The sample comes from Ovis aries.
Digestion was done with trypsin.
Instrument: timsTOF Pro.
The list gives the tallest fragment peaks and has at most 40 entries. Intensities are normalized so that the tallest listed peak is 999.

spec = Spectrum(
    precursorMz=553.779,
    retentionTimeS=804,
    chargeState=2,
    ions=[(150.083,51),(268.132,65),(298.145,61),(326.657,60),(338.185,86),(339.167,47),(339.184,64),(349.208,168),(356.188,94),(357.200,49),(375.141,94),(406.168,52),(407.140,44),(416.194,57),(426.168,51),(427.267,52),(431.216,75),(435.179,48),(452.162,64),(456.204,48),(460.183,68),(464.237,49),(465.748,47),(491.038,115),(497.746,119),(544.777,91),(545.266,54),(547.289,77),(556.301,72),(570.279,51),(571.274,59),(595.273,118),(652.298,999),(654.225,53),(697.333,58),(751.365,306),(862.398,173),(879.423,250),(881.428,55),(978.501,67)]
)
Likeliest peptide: GAVQVGMDTTK 99%
Modified residues: none
Calculated mass: 1105.5438 Da
Explained intensity: 65%
Backbone bonds with an ion: 7 of 10
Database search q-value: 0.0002
Order not shown by the fragments: G1-A2, T9-K11
Explained peaks: 349.208 is y3+ | 464.237 is y4+ | 595.273 is y5+ | 298.145 is y5++ | 652.298 is y6+ | 326.657 is y6++ | 751.365 is y7+ | 879.423 is y8+ | 978.501 is y9+ | 356.188 is b4+ | 862.398 is y8-NH3+ | 431.216 is y8-H2O++ | 338.185 is b4-H2O+ | 339.167 is b4-NH3+ | 544.777 is p-H2O++ | 545.266 is p-NH3++ | 416.194 is QVGM internal